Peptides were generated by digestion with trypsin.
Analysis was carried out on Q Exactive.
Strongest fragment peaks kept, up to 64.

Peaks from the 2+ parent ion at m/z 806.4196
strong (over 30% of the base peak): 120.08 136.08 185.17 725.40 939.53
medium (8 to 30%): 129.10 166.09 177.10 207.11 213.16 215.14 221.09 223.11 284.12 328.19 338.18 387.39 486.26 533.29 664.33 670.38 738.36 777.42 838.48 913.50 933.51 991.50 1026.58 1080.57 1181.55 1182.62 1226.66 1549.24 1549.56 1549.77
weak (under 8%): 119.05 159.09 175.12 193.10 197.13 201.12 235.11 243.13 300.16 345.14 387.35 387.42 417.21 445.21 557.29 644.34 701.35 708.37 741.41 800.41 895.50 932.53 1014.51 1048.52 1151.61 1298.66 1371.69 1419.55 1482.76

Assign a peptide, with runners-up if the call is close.
VLDSAADKIIEAYGF - 0.99

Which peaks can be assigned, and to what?
immonium F 120.08, immonium Y 136.08, y1 166.09, a2 185.17, b2 213.16, y2 223.11, b3 328.19, internal DSAA 345.14, b5 486.26, b6 557.29, b8 800.41, b9-H2O 895.50, b9 913.50, b10 1026.58, b12 1226.66
Probably co-isolated: EIGYAFGVLMGDTLK (2+, m/z 807.42): b2 243.13, b3 300.16, y5 533.29, y6 664.33, y7 777.42, y9 933.51, y10 1080.57, y11 1151.61